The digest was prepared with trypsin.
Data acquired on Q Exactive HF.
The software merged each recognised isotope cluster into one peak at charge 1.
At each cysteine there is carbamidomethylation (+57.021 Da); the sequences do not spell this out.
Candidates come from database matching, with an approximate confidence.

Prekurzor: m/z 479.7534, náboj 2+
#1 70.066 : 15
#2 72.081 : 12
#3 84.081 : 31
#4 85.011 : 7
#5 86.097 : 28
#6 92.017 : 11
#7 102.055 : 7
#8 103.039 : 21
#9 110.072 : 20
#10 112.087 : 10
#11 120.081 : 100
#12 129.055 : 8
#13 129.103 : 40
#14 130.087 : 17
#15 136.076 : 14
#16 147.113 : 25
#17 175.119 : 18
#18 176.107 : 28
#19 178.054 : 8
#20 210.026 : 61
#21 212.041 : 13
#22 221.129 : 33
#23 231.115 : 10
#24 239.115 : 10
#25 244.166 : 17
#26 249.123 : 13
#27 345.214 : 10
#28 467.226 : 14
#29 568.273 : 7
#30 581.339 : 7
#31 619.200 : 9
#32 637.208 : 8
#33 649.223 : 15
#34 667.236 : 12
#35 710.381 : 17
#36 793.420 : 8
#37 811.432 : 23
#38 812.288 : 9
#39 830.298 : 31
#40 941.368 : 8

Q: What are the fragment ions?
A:
147.113	y1 +K
244.166	y2 +P
345.214	y3 +T
581.339	y5 +VH
710.381	y6 +E
811.432	y7 +T
249.123	b2 +FT
129.103	y1-H2O
130.087	y1-NH3
793.420	y7-H2O
231.115	b2-H2O
221.129	a2
239.115	int(HT)
467.226	int(TEVH)
70.066	imm(P)
72.081	imm(V)
84.081	imm(K-NH3)
102.055	imm(E)
110.072	imm(H)
120.081	imm(F)

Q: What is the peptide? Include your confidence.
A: FTEVHTPK, probability 0.99

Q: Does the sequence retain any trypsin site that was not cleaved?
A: No missed sites.

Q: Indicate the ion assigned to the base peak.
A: For m/z 120.081, the assignment is imm(F): the immonium ion of phenylalanine.